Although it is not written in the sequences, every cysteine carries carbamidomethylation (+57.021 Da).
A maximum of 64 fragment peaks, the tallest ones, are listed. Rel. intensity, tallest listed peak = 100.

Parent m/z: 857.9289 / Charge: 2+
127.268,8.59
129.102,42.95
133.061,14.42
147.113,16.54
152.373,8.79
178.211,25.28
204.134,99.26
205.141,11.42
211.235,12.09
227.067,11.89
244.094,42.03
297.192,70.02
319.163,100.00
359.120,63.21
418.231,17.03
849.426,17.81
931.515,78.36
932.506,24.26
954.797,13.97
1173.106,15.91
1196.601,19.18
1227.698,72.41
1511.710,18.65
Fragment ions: y1 (147.113), y2 (204.134), y3 (319.163), y4 (418.231), y9 (931.515), y12 (1227.698), b2 (244.094), b3 (359.120), b14 (1511.710), y1-H2O (129.102), b2-NH3 (227.067), p-NH3++ (849.426), internal-PAK (297.192)
Candidates:
  DQDEPAKPTTLTVN(+0.98)GK [99%]
Modified residues: deamidation on N14
Error: +0.7 ppm
Bond coverage: 8 of 15
From protein: Constitutive coactivator of PPAR-gamma-like protein 1 isoform X1 (LOC113502610, A0A7E5WH63)
Position in protein: 853-868
Neutral mass: 1713.843 Da

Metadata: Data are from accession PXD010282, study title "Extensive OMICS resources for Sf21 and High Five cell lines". Organisms in this study: Spodoptera frugiperda and Trichoplusia ni. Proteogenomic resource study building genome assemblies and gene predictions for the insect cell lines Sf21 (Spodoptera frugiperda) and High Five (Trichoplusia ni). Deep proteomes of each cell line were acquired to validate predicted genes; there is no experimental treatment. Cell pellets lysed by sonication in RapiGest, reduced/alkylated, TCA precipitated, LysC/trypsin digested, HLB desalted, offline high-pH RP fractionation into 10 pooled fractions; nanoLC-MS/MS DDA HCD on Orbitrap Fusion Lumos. Sample details: strain: High Five; material: cells; extract: tryptic peptides, high pH reversed-phase prefractionated; method: MaxQuant Andromeda peak list, HCD FTMS. Proteins were digested with trypsin. The peak lists were processed by MaxQuant, which moves fragments of known charge to their 1+ m/z.